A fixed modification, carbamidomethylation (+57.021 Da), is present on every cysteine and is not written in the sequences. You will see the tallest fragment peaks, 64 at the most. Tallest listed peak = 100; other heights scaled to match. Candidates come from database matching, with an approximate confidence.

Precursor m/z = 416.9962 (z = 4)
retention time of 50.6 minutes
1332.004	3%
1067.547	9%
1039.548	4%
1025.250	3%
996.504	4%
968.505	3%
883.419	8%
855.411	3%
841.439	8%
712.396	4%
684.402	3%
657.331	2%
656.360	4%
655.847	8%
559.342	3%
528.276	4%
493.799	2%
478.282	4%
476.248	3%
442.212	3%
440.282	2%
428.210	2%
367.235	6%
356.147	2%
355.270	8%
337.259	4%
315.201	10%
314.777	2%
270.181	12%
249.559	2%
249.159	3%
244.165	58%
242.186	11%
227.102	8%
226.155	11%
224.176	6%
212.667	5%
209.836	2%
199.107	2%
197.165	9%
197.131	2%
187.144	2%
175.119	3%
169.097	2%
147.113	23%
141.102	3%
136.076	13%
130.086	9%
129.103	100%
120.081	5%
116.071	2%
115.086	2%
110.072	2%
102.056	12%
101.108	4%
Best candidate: LKLPEEIREEIAPK [90%]
Modifications: none | Formula: C75H129N19O23 | Monoisotopic mass: 1663.9509 Da | Explained intensity: 64% | Backbone bonds with an ion: 6 of 13 | From protein: ATP-dependent protease ATPase subunit HslU (hslU, A0A0B7GV17) | Position in protein: 56-69 | Precursor neutral mass: 1663.956 Da
Explained peaks: 101.108 imm(K), 102.056 imm(E), 129.103 y1-18, 130.086 y1-17, 147.113 y1, 224.176 b2-18, 226.155 y2-18, 242.186 b2, 244.165 y2, 315.201 y3, 337.259 b3-18, 355.270 b3, 356.147 PEE internal, 478.282 y8^2, 528.276 EEIR internal, 655.847 y11^2, 712.396 y12^2

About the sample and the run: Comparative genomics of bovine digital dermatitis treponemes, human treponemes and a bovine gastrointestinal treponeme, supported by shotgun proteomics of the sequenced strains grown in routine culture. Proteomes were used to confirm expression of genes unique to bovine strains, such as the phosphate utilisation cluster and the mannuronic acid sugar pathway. Proteolysis: trypsin. Data acquired on Q Exactive.